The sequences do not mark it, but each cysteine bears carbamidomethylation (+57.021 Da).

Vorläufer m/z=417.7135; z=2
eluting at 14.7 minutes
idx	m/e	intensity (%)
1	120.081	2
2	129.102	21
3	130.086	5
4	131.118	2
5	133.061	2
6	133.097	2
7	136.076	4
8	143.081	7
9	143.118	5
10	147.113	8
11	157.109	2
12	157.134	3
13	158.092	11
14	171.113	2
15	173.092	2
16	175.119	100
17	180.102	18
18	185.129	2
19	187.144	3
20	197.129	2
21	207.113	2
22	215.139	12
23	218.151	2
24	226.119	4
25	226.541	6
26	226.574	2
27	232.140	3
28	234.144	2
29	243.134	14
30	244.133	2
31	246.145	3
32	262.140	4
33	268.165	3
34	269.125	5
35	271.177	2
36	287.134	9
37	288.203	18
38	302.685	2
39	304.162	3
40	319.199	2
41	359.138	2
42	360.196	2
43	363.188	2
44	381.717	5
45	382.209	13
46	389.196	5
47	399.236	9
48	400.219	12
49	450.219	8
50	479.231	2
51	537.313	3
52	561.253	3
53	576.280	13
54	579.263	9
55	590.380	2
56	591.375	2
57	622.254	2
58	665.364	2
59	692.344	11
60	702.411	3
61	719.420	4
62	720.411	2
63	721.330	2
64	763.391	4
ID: AALESTDK, 90%
Molecular formula: C34H59N9O15 | Calculated mass: 833.4131 Da | Precursor error: -0.7 ppm | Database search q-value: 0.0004 | Protein match: Orotidine 5'-phosphate decarboxylase (Ferpe_0841, H9UBR4) | Location: 112-119 | Precursor neutral mass: 833.412 Da | Residues whose order the peaks leave open: none
Identified fragments: 129.102 -> y1-H2O | 692.344 -> y6 | 579.263 -> y5 | 450.219 -> y4 | 147.113 -> y1 | 143.081 -> b2 | 130.086 -> y1-NH3 | 262.140 -> y2 | 561.253 -> y5-H2O | 363.188 -> y3

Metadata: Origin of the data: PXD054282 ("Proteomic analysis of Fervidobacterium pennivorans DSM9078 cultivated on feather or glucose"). Species: Fervidobacterium pennivorans DSM 9078. Sample details: strain: DSM 9078; genome: CP003260. The proteins were cleaved with trypsin. The spectra were recorded on Orbitrap Exploris 480.